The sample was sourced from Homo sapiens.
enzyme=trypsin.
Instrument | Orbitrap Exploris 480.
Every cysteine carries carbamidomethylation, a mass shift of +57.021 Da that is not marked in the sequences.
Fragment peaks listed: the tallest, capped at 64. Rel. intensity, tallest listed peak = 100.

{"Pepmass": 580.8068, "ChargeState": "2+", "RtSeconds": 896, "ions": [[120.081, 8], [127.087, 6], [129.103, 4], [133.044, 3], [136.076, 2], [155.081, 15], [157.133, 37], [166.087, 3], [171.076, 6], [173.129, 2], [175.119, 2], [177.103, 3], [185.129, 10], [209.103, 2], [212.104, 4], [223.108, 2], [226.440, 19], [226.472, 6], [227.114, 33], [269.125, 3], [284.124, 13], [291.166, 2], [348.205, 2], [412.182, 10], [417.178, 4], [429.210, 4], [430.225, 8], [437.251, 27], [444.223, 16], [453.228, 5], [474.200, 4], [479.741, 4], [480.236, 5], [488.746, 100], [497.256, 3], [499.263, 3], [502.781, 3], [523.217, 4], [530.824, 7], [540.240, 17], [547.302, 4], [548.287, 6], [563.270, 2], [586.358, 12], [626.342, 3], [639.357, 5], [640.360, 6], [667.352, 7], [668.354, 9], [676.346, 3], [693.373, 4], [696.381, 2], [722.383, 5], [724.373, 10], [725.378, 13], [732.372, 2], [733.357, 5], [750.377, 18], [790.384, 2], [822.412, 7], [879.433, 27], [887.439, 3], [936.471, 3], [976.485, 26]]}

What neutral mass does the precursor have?
The neutral mass is 1159.599 Da, from (m/z − 1.00728) × 2.

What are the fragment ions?
ion	m/z
internal PG-CO	127.087
internal PG	155.081
a2	157.133
b2	185.129
y2-H2O	209.103
y2	227.114
internal PGE	284.124
internal PLH	348.205
internal PGEQ	412.182
y4	437.251
y9-H2O++	479.741
y9-NH3++	480.236
y9++	488.746
internal PGEQQ	540.240
y5-NH3	548.287
y6-NH3	676.346
y6	693.373
y7	822.412
y8	879.433
y9	976.485

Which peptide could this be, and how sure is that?
ALPGEQQPLHA
Confidence: 0.99
Close rivals: none in contention

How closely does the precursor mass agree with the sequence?
Error +0.4 ppm vs. calculated m/z 580.8066.